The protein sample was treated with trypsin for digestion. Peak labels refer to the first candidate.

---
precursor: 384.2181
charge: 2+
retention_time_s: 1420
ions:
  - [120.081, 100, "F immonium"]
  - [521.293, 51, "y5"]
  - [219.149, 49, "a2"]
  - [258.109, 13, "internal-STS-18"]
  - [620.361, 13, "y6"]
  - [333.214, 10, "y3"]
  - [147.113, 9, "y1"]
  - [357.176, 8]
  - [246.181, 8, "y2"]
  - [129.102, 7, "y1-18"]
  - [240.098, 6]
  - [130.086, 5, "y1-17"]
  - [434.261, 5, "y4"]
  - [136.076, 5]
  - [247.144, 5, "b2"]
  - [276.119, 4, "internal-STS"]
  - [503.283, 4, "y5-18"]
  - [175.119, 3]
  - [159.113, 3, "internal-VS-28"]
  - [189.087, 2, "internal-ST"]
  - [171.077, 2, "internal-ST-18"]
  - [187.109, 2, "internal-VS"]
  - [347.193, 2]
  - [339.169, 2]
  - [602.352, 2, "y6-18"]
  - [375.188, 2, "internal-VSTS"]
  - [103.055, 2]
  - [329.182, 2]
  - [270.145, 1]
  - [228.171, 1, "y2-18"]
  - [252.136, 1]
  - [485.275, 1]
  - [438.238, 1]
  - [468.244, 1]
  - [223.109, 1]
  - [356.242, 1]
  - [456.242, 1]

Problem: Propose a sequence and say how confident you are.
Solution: FVSTSVK (very strong)

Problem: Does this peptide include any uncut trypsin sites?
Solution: Zero.

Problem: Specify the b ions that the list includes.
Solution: b2.

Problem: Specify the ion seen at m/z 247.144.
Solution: m/z: 247.144 | Ion: b2 | Description: the first 2 residues (FV), charge 1+

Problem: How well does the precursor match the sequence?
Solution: theoretical_mz=384.2185; error=-1.1 ppm.